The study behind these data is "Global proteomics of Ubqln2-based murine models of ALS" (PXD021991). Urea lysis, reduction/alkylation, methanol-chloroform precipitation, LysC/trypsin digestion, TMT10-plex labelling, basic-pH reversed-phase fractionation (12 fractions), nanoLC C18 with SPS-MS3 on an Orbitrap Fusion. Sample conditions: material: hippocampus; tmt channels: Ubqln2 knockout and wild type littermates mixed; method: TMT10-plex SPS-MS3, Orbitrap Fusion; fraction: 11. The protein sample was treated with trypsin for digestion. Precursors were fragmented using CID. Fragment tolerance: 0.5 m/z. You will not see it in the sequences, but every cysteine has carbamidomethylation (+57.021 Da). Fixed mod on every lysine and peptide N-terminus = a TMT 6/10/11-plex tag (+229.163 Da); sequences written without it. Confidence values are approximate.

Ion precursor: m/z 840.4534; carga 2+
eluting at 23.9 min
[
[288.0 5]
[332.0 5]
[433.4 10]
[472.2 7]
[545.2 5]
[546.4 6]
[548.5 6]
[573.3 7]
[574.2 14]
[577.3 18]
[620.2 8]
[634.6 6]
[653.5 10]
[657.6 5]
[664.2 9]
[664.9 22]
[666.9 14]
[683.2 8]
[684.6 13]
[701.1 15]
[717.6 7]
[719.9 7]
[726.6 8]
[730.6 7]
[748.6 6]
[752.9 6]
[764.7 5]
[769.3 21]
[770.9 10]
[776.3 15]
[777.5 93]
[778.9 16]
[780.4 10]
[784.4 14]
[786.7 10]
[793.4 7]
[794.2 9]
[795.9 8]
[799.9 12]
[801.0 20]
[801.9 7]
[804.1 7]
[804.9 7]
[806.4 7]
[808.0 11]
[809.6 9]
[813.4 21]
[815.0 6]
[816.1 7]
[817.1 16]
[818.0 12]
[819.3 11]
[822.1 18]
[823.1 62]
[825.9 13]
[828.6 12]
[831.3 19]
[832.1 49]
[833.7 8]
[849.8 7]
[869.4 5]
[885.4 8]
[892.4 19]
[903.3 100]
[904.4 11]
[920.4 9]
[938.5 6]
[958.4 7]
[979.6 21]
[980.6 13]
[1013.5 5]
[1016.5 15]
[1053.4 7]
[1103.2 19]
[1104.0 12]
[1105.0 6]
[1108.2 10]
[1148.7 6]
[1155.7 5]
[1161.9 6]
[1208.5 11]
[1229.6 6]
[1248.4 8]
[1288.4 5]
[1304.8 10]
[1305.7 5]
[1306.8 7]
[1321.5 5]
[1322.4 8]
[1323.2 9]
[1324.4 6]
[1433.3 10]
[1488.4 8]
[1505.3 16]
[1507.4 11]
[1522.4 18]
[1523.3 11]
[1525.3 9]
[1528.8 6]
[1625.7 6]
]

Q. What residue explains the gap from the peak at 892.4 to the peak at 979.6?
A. Observed 87.2, residue mass 87.0, matched to serine (S).

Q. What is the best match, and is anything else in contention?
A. QNTQSDISGSGK (prob. 0.99)

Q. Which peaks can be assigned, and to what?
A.
433.4 → y2 +GK
577.3 → y4 +GS
664.2 → y5 +S
777.5 → y6 +I
892.4 → y7 +D
979.6 → y8 +S
1208.5 → y10 +TQ
472.2 → b2 +QN
573.3 → b3 +T
701.1 → b4 +Q
903.3 → b6 +SD
1016.5 → b7 +I
683.2 → b4-H2O
885.4 → b6-H2O
1229.6 → b10-H2O
545.2 → a3
831.3 → precursor-H2O^2
904.4 → b6+i
980.6 → y8+i

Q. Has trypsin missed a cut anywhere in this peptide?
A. There are none.

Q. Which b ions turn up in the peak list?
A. b2, b3, b4, b6 and b7.